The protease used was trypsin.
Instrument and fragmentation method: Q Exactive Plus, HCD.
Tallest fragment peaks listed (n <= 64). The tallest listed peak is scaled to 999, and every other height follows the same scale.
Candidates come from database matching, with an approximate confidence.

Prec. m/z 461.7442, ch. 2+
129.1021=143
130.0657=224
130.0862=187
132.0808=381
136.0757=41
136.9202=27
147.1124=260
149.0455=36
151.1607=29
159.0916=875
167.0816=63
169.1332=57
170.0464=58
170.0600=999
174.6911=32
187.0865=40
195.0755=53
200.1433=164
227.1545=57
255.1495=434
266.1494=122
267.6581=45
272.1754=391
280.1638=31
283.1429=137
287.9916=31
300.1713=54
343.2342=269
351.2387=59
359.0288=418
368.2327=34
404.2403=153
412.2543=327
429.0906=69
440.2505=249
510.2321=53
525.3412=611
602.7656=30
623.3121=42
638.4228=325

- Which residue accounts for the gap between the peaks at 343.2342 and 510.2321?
  The spacing comes out at 166.9979. That corresponds to serine (S) with phosphorylation, residue mass 166.9984.

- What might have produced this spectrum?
  WLIS[Phospho]PVK
Chance of being right: 99%
Other candidates: none

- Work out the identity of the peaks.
  y(1)-H2O (129.10) | y(1)-NH3 (130.09) | y(1) (147.11) | immonium W (159.09) | a(2) (272.18) | b(2) (300.17) | y(3) (343.23) | y(4)-H3PO4 (412.25) | y(4) (510.23) | y(5)-H3PO4 (525.34) | y(5) (623.31) | y(6)-H3PO4 (638.42)

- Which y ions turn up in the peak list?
  y1, y3, y4 and y5.